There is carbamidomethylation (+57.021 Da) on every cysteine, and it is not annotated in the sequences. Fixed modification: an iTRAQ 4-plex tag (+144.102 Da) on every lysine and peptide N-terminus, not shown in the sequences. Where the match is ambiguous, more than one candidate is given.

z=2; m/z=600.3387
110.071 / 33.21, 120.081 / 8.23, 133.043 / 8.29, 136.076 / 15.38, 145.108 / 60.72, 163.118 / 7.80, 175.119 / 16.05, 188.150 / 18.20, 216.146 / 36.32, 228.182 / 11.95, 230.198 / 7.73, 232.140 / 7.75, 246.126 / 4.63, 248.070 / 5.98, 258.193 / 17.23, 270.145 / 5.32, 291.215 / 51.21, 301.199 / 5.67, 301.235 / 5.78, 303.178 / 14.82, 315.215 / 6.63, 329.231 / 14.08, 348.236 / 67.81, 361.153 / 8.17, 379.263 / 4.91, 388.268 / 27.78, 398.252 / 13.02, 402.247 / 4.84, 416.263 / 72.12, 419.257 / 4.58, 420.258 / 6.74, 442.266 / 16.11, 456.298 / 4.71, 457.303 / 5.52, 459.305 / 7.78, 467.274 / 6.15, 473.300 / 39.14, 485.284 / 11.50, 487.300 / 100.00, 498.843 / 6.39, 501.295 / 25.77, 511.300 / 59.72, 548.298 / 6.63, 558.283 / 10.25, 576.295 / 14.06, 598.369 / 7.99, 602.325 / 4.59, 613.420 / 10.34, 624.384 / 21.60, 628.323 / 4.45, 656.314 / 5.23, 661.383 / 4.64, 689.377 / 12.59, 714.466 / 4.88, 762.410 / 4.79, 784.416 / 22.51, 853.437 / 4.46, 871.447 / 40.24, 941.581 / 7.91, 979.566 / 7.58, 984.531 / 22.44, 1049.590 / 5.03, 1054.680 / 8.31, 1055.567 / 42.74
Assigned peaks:
133.043: imm C(cam)
136.076: imm Y
145.108: cleaved tag
188.150: a1
216.146: b1
248.070: internal-SC
291.215: y1
301.235: a2
329.231: b2
348.236: y2
361.153: internal-LSC
388.268: a3
398.252: b3-H2O
416.263: b3
511.300: y3
548.298: a4
558.283: b4-H2O
576.295: b4
624.384: y4
661.383: a5
689.377: b5
784.416: y5
853.437: y6-H2O
871.447: y6
984.531: y7
Best hit: ALSCLYGK
Estimated probability: 0.99
Modified residues: only the fixed ones
Molecular formula: C48[13C]6H90N12[15N]2O14S
Calculated mass: 1198.6624 Da
Precursor mass error: +0.4 ppm
Matched intensity: 55%
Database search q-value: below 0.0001
Organism: Mus musculus
Residues whose order the peaks leave open: none

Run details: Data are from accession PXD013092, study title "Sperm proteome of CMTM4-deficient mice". The sample derives from Mus musculus. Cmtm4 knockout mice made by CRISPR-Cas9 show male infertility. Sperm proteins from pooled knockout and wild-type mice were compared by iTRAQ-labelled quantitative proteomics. Sample conditions: material: sperm; itraq mix: Cmtm4 knockout and wild type. The peptides result from digestion with trypsin. Analysis was carried out on Q Exactive.